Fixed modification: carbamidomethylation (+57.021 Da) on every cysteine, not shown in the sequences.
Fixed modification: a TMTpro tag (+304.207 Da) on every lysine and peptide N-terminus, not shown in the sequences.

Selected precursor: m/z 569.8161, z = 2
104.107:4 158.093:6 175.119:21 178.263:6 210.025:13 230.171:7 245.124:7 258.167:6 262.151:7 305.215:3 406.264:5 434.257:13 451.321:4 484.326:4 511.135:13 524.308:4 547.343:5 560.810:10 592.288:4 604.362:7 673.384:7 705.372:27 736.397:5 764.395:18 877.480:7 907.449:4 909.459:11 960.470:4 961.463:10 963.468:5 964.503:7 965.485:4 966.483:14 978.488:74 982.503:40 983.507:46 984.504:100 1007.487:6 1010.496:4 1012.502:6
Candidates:
1. ELGCLSR: 0.99
Mods: only the fixed ones; Precursor mass error: +3.5 ppm; Backbone bonds with an ion: 6 of 6; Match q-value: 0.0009; Source protein: Sorting and assembly machinery component 50 homolog (Samm50, Q8BGH2); Neutral mass: 1137.618 Da; Stretches of unproven order: none
Ion assignments:
m/z 175.119: y1 +R
m/z 262.151: y2 +S
m/z 592.288: y5 +GCL
m/z 705.372: y6 +L
m/z 434.257: b1 +E
m/z 547.343: b2 +L
m/z 604.362: b3 +G
m/z 764.395: b4 +C
m/z 877.480: b5 +L
m/z 964.503: b6 +S
m/z 158.093: y1-NH3
m/z 245.124: y2-NH3
m/z 406.264: a1
m/z 736.397: a4
m/z 560.810: precursor-H2O(2+)
m/z 305.215: cleaved tag

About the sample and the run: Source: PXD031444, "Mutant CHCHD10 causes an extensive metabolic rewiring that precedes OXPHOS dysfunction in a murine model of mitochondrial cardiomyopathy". Taxonomy: Mus musculus. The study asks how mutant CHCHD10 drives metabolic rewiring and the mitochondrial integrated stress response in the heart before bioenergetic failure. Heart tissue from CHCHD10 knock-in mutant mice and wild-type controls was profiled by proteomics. The sample: material: heart. Protease for the digest: trypsin. The instrument in this experiment was Orbitrap Fusion Lumos; ions were fragmented by HCD.